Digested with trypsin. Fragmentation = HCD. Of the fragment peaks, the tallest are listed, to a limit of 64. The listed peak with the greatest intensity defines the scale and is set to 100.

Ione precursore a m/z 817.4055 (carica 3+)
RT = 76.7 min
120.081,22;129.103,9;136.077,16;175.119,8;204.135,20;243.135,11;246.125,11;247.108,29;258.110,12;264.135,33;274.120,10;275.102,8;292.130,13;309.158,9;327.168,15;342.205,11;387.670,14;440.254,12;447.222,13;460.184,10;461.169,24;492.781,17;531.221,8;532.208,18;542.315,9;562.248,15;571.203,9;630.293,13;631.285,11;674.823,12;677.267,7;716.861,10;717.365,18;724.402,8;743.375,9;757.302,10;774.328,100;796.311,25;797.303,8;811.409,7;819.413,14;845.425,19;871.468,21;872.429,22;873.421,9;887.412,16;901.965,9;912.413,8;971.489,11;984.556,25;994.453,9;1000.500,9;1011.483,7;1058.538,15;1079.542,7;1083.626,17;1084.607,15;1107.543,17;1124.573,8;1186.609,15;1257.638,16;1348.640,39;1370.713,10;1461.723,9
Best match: not identified
Measured neutral mass: 2449.195 Da